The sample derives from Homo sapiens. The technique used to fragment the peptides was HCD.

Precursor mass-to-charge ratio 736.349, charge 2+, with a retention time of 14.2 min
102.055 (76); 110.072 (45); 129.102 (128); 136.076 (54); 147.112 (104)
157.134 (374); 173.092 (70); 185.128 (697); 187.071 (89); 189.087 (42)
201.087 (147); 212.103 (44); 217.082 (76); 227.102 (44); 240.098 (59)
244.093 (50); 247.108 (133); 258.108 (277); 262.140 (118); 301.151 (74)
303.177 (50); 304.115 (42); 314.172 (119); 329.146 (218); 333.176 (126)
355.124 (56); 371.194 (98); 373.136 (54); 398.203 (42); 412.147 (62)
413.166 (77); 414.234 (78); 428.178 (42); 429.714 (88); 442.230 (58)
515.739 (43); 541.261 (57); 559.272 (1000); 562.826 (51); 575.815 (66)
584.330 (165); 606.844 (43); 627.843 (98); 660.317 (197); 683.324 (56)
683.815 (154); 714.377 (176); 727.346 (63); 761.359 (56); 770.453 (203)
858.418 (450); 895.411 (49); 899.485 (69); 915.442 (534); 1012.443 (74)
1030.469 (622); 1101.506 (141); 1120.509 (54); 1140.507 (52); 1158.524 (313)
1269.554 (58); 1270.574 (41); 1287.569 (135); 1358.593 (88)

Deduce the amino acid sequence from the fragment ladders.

The uncharged mass of the precursor at m/z 736.349 (2+) is 1470.683 Da.

From a start of water plus a proton (19.018), the y ions read from the C-terminal end:
y1 147.112: +128.094 = K
y2 262.140: +115.028 = D
y3 333.176: +71.036 = A
y5 559.272: +226.096 = perhaps E + P (order unknown)
y6 660.317: +101.045 = T
y7 761.359: +101.042 = T
y8 858.418: +97.059 = P
y9 915.442: +57.024 = G
y10 1030.469: +115.027 = perhaps D
y11 1101.506: +71.037 = A
y12 1158.524: +57.018 = G
y13 1287.569: +129.045 = E
y14 1358.593: +71.024 = A
Going from the last y ion to the whole peptide (MH+): 113.10 = L/I

b series | from N-terminus | start H+ (1.007):
b2 185.128: +184.121 = perhaps A + L/I (order unknown)
b3 314.172: +129.044 = E
b4 371.194: +57.022 = G
b5 442.230: +71.036 = A

So far the sequence reads LAEGA{115.027}GPTT{226.096}ADK, with masses in place of the unread parts. Read L as L or I.

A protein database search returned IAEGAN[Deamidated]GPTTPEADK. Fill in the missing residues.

The gap of 115.027 is N[Deamidated], calculated 115.027.
The gap of 226.096 is PE, calculated 226.095.
Its calculated mass is 1470.684 Da, and the precursor gives 1470.683.

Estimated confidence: 0.99
Peak assignments: {"y1": 147.112, "y2": 262.140, "y3": 333.176, "y5": 559.272, "y6": 660.317, "y7": 761.359, "y8": 858.418, "y8 2+": 429.714, "y9": 915.442, "y10": 1030.469, "y10 2+": 515.739, "y11": 1101.506, "y12": 1158.524, "y13": 1287.569, "y14": 1358.593, "b2": 185.128, "b3": 314.172, "b4": 371.194, "b5": 442.230, "y1-H2O": 129.102, "y5-H2O": 541.261, "y12-H2O": 1140.507, "y13-H2O": 1269.554, "b10-H2O": 895.411, "a2": 157.134, "a5": 414.234, "prec-H2O 2+": 727.346, "internal AE-CO": 173.092, "internal EG": 187.071, "internal AE": 201.087, "internal PE": 227.102, "internal AEG-H2O": 240.098, "internal GAN[Deamidated]": 244.093, "internal AEG": 258.108, "internal AEGA": 329.146, "internal EGAN[Deamidated]": 373.136, "internal PEAD": 413.166, "immonium E": 102.055}